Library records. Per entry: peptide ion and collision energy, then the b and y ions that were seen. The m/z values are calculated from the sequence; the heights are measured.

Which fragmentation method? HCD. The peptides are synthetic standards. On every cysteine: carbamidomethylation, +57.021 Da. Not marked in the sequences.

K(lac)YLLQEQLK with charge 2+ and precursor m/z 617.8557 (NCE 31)
147.1128[18.1] [y1]
260.1969[14.2] [y2]
323.1819[1.8] [y5++]
364.1867[50.8] [b2]
388.2554[12.6] [y3]
424.2316[2.5] [b6++]
436.2660[2.8] [y7++]
477.2708[49.4] [b3]
517.2980[18.8] [y4]
590.3548[8.6] [b4]
645.3566[12.0] [y5]
758.4407[65.0] [y6]
871.5247[100.0] [y7]
975.5146[4.7] [b7]
1034.5880[31.8] [y8]
1088.5986[2.9] [b8]

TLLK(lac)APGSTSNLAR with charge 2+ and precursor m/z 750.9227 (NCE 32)
175.1190[9.9] [y1]
215.1390[31.4] [b2]
246.1561[2.6] [y2]
328.2231[4.6] [b3]
359.2401[0.2] [y3]
451.7382[9.5] [y9++]
473.2831[0.5] [y4]
487.2567[6.2] [y10++]
514.7848[1.2] [b10++]
528.3392[10.8] [b4]
560.3151[1.4] [y5]
628.3483[0.6] [b12++]
661.3628[0.3] [y6]
696.4291[0.7] [b6]
748.3948[2.3] [y7]
805.4163[5.7] [y8]
840.4825[0.6] [b8]
902.4690[100.0] [y9]
941.5302[0.7] [b9]
973.5061[51.8] [y10]
1173.6222[18.2] [y11]
1255.6892[0.2] [b12]
1286.7063[4.0] [y12]

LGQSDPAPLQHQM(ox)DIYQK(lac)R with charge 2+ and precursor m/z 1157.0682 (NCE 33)
171.1128[5.9] [b2]
175.1190[58.3] [y1]
299.1714[27.4] [b3]
375.2350[27.1] [y2]
501.2303[35.0] [b5]
503.2936[27.0] [y3]
653.8141[10.2] [y9++]
666.3569[55.6] [y4]
669.3203[44.1] [b7]
779.4410[91.1] [y5]
822.9117[83.3] [y12++]
858.4303[11.5] [y13++]
879.4570[11.1] [b9]
894.4680[35.7] [y6]
906.9567[100.0] [y14++]
1041.5034[18.3] [y7]
1144.5746[17.7] [b11]
1169.5619[19.7] [y8]
1272.6332[12.0] [b12]
1306.6208[47.4] [y9]
1434.6794[15.3] [y10]
1644.8163[20.3] [y12]
1812.9061[10.5] [y14]